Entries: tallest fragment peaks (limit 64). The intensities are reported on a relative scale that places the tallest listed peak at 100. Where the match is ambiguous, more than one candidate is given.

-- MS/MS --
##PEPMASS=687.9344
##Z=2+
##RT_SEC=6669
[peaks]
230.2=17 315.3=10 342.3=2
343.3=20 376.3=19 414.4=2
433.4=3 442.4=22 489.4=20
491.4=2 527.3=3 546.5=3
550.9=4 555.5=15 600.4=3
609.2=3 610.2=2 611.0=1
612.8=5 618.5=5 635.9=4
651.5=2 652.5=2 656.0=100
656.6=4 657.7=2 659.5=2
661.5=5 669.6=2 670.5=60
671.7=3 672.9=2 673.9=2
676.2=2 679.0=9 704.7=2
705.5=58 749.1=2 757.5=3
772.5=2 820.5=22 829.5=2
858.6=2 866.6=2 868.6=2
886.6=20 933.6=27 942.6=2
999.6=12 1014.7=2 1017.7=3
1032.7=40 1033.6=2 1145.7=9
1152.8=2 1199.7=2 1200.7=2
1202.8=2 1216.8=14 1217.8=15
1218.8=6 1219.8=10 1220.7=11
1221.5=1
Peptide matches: {"[TMT6plex]-IVIDSEIK[TMT6plex]": "99%"}
Modifications: a TMT 6/10/11-plex tag on the N-terminus and a TMT 6/10/11-plex tag on K8
Molecular formula: C57[13C]8H113N11[15N]2O18
Error: +0.5 ppm
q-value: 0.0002
Protein match: MAX gene-associated protein (MGA, Q8IWI9)
Location: 2928-2935
Organism: Homo sapiens
Residues whose order the peaks leave open: none
Fragment assignments:
- a1, 315.3
- b1, 343.3
- y1, 376.3
- a2, 414.4
- b2, 442.4
- y2, 489.4
- b3, 555.5
- y3-H2O, 600.4
- y3, 618.5
- b4-H2O, 652.5
- b4, 670.5
- b4 iso1, 671.7
- parent-H2O^2+, 679.0
- y4, 705.5
- b5, 757.5
- y5, 820.5
- b6-H2O, 868.6
- b6, 886.6
- y6, 933.6
- b7, 999.6
- y7, 1032.7
- y7 iso1, 1033.6

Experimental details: The sample was obtained from Homo sapiens. Recorded for this sample: run type: fraction series; strain: Jurkat; material: cells; health: T-cell acute lymphoblastic leukemia cell line; time: 4 hours; tmt channels: vehicle (DMSO) x3, ALV1 1 µM, ALV2 1 µM; fraction: 24. Digested with trypsin. Acquisition details: instrument Orbitrap Fusion Lumos, fragmentation CID. Fragments were measured at unit resolution, so match them within 0.5 m/z.